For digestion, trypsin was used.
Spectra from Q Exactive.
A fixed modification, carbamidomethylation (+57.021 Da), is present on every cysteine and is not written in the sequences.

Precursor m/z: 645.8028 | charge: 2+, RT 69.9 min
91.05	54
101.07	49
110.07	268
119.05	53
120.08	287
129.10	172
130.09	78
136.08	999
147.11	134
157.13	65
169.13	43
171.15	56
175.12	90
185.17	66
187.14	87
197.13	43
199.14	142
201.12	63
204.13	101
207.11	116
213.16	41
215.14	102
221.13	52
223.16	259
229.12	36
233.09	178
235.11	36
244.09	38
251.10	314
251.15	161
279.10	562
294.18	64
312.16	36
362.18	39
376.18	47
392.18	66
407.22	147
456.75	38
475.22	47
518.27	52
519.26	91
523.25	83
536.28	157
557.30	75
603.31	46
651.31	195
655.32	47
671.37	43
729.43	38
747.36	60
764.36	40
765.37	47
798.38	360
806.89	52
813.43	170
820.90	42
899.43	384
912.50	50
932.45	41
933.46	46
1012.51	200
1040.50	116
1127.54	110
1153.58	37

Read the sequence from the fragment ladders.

Neutral precursor mass: 1289.591 Da, from m/z 645.8028 at charge 2+.

y ions: C-terminus first, starting mass water plus a proton (19.018):
y1 147.11: +128.09 = K
y2 294.18: +147.07 = F
y4 536.28: +242.10 = possibly N + Q
y5 651.31: +115.03 = D
y6 798.38: +147.07 = F
y7 899.43: +101.05 = T
y8 1012.51: +113.08 = L/I
y9 1127.54: +115.03 = D
Spacing between the final y ion and MH+: 163.06 = Y

b ladder, starting at 1.007 for a proton, read from the N-terminus:
b2 279.10: +278.09 = possibly D + Y, or F + M, or M + M(+15.99)
b3 392.18: +113.08 = L/I

These singly charged ions give only part of the sequence: YDLTFD<242.10>FK. Each L may be isoleucine.

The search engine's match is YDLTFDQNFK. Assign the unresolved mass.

242.10: QN, 242.102 by calculation
Its calculated mass is 1289.593 Da, and the precursor gives 1289.591.

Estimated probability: 0.99
Ion assignments:
- 101.07: imm Q
- 120.08: imm F
- 129.10: y1-H2O
- 130.09: y1-NH3
- 136.08: imm Y
- 147.11: y1
- 187.14: int LT-CO
- 197.13: int LT-H2O
- 201.12: int DL-CO
- 215.14: int LT
- 229.12: int DL
- 244.09: int DQ
- 251.10: a2
- 279.10: b2
- 294.18: y2
- 392.18: b3
- 475.22: b4-H2O
- 518.27: y4-H2O
- 519.26: y4-NH3
- 536.28: y4
- 651.31: y5
- 798.38: y6
- 899.43: y7
- 1012.51: y8
- 1127.54: y9